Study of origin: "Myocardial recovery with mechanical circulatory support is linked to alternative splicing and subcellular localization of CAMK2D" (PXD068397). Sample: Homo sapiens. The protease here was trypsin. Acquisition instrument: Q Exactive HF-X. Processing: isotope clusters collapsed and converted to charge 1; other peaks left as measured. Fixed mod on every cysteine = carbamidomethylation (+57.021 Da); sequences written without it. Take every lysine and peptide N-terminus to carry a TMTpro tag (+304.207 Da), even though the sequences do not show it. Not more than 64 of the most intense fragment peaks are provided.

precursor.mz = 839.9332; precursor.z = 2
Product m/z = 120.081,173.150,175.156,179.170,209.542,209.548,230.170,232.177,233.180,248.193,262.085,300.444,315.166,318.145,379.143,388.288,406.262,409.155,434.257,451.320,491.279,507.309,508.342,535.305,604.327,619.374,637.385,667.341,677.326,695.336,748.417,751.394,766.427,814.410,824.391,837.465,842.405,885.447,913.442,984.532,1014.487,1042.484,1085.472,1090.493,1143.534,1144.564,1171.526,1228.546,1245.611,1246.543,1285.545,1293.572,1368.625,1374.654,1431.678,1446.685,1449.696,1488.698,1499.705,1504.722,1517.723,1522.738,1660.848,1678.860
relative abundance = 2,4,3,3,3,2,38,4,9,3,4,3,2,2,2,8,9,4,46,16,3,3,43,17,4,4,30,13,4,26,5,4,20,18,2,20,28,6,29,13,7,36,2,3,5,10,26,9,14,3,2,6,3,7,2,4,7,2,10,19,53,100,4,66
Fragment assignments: 1678.860 (precursor), 434.257 (b1), 508.342 (y2), 1042.484 (b6), 637.385 (y3), 913.442 (b5), 842.405 (b4), 1171.526 (b7), 695.336 (b3), 837.465 (y5), 766.427 (y4), 814.410 (a4), 535.305 (b2), 451.320 (y1), 1245.611 (y8), 984.532 (y6), 667.341 (a3), 1144.564 (y7), 406.262 (a1), 1228.546 (b8), 1014.487 (a6), 885.447 (a5), 748.417 (y4-H2O), 1143.534 (a7), 619.374 (y3-H2O), 677.326 (b3-H2O), 409.155 (internal TCF), 262.085 (internal TC), 507.309 (a2), 379.143 (internal CFA), 120.081 (imm F), 824.391 (b4-H2O)
Candidate: ETCFAEEGK [confident, 99%]
PTMs: only the fixed ones
Molecular formula: C60[13C]14H117N13[15N]4O24S
Share of listed intensity explained: 62%
Bonds covered: 8 of 8
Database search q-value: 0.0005
Source protein: Albumin (ALB, P02768)
Protein positions: 589-597
Taxon: Homo sapiens